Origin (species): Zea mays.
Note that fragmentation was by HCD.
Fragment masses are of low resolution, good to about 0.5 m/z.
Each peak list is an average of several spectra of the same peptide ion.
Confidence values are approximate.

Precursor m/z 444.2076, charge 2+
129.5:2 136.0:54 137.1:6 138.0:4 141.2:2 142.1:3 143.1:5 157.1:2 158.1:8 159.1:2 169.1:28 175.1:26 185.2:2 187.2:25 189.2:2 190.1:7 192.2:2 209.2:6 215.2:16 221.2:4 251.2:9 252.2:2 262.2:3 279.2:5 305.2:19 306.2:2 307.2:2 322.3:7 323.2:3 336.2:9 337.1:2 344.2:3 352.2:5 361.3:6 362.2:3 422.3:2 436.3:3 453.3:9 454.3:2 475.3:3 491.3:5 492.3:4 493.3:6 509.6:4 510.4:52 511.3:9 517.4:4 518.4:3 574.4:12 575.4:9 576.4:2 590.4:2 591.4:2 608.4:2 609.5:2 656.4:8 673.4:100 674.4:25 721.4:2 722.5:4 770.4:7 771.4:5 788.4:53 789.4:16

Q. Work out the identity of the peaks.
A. y1 +R at 175.1 | y2 +F at 322.3 | y3 +M at 453.3 | y4 +G at 510.4 | y5 +Y at 673.4 | y6 +D at 788.4 | b2 +VD at 215.2 | y1-17 at 158.1 | y2-17 at 305.2 | y3-17 at 436.3 | y4-17 at 493.3 | y5-17 at 656.4 | y6-18 at 770.4 | a2 at 187.2 | imm(Y) at 136.0 | y3 isotope at 454.3 | y4 isotope at 511.3 | y5 isotope at 674.4 | y6 isotope at 789.4

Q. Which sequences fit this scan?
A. VDYGMFR (firm)

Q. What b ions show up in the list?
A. b2.

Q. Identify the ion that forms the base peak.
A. m/z 673.4, ion y5, the last 5 residues (YGMFR), charge 1+.

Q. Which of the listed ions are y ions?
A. y1, y2, y3, y4, y5 and y6.